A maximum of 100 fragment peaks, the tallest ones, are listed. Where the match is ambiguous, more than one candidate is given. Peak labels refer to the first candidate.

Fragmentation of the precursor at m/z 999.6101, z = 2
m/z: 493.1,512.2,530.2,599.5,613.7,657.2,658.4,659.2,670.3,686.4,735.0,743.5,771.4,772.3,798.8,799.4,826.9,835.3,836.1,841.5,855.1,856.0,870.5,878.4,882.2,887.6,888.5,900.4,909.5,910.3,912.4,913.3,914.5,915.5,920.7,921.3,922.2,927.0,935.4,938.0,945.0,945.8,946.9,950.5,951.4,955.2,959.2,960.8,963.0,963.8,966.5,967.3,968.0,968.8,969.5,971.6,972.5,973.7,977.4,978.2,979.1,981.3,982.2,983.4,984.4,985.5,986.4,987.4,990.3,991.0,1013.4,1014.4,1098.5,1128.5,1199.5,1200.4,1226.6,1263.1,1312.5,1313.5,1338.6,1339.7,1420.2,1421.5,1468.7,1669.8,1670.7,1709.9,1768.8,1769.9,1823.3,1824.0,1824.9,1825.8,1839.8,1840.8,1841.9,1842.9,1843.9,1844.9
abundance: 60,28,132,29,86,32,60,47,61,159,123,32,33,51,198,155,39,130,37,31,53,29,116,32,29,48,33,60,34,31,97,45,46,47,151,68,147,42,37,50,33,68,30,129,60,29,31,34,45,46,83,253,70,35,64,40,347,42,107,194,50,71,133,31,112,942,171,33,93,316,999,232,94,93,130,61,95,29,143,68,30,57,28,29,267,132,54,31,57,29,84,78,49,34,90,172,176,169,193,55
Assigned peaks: 512.2 -> y4-H2O, 530.2 -> y4, 613.7 -> b7^2, 658.4 -> a2, 659.2 -> y5, 686.4 -> b2, 735.0 -> b9^2, 771.4 -> a3, 772.3 -> y6, 798.8 -> b10^2, 799.4 -> b3, 835.3 -> y12^2, 870.5 -> b4, 900.4 -> y7, 912.4 -> b12^2, 967.3 -> b5-H2O, 985.5 -> b5, 986.4 -> b5 iso1, 990.3 -> precursor-H2O^2, 1013.4 -> y8, 1014.4 -> y8 iso1, 1098.5 -> b6, 1128.5 -> y9, 1199.5 -> y10, 1200.4 -> y10 iso1, 1226.6 -> b7, 1312.5 -> y11, 1313.5 -> y11 iso1, 1339.7 -> b8, 1468.7 -> b9, 1669.8 -> y12, 1670.7 -> y12 iso1, 1709.9 -> b11, 1824.0 -> b12, 1824.9 -> b12 iso1
Best candidate: (tmt)-VK(tmt)LADIQIEQLNR
How sure: secure
Next best: none
Calculated mass: 1997.2039 Da; Explained intensity: 54%; Cleavages seen: 12 of 12; Protein's organism: Homo sapiens; Stretches of unproven order: none

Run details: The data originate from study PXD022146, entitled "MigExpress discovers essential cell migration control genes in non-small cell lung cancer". Organism of origin: Homo sapiens. Experimental condition: material: cultured cells (cell lysate); medium: RPMI with 10% FBS. Protein cleavage by trypsin. Tandem mass spectra were obtained on Orbitrap Fusion Lumos by means of CID fragmentation. Expect fragment mass errors of up to 0.5 m/z.